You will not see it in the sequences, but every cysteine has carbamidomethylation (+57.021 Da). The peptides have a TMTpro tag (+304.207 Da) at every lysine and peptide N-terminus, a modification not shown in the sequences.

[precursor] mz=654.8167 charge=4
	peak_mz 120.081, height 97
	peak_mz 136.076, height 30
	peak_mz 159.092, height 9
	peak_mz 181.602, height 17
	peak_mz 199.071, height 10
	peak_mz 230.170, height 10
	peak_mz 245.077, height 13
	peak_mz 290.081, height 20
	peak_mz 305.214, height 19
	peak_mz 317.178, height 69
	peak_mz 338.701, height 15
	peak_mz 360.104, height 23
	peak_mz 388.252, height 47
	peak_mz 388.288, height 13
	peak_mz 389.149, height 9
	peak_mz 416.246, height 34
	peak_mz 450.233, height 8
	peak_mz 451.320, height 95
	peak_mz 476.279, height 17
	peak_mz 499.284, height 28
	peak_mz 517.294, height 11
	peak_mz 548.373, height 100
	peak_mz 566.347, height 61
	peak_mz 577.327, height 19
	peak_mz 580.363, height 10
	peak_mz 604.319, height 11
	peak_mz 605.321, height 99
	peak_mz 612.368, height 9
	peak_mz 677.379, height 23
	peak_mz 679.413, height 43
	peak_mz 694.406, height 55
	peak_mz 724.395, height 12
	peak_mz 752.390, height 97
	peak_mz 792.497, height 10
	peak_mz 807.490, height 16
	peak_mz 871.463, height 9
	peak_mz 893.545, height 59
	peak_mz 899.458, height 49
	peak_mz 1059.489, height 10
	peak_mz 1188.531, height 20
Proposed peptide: GNEFFCEVDEDYIQDK
Confidence: 99%
Precursor mass error: +1.2 ppm
Matched intensity: 62%
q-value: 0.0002
Precursor neutral mass: 2615.238 Da
Ion assignments:
120.08 immonium F
136.08 immonium Y
245.08 int DE
290.08 int CE
305.21 tag ion
338.70 y3-H2O++
360.10 int DED
389.15 int CEV
451.32 y1
476.28 b2
566.35 y2
577.33 a3
605.32 b3
677.38 y3-NH3
694.41 y3
724.40 a4
752.39 b4
807.49 y4
871.46 a5
899.46 b5
1059.49 b6
1188.53 b7

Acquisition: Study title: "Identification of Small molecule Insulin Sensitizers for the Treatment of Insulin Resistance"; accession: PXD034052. This sample is of Mus musculus origin. Sample conditions: multiplex: pooled TMTpro-16plex channels of mixed experimental conditions. Digestion: trypsin. How were the spectra acquired? On Orbitrap Eclipse, using HCD.